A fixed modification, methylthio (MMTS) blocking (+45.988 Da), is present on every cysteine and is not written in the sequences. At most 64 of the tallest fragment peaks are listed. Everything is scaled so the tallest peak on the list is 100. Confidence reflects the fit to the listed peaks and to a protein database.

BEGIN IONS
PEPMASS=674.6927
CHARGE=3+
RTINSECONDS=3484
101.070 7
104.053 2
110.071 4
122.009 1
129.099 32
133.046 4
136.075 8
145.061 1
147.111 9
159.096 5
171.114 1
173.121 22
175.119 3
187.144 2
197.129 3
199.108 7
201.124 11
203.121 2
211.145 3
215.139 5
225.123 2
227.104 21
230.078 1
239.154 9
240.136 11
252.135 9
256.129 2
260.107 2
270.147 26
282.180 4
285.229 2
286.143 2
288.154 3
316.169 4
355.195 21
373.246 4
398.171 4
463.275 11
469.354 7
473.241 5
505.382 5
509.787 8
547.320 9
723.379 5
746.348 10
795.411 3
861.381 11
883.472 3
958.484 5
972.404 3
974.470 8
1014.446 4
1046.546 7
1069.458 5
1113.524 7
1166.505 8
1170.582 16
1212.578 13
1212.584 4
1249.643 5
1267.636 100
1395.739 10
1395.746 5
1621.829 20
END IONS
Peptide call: LSSLPEKPPVIDWSYYK
Conf.: confident
Molecular formula: C97H144N20O27 | Calculated mass: 2021.0510 Da | Error: +2.6 ppm | Explained intensity: 54% | Bond coverage: 11 of 16 | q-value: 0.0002 | Protein: ATP synthase subunit d, mitochondrial (EOD39_7314, A0A444U796) | Protein positions: 42-58 | Precursor neutral mass: 2021.056 Da | Residues the ladder does not order: L1-S2, P5-E6, P9-V10, W13-S14
Marked peaks:
m/z 147.11: y1 +K
m/z 473.24: y3 +YY
m/z 746.35: y5 +WS
m/z 861.38: y6 +D
m/z 974.47: y7 +I
m/z 1170.58: y9 +PV
m/z 1267.64: y10 +P
m/z 1395.74: y11 +K
m/z 1621.83: y13 +PE
m/z 201.12: b2 +LS
m/z 288.15: b3 +S
m/z 1249.64: y10-H2O
m/z 270.15: b3-H2O
m/z 723.38: b13-NH3²⁺
m/z 197.13: internal PV
m/z 199.11: internal PE-CO
m/z 211.15: internal LP
m/z 227.10: internal PE
m/z 355.20: internal PEK
m/z 136.08: imm(Y)

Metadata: Sample: Acipenser baerii. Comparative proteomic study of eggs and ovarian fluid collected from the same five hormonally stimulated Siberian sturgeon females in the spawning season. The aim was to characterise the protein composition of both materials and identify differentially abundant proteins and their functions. Proteins were digested with trypsin. The instrument in this experiment was Orbitrap Exploris 480.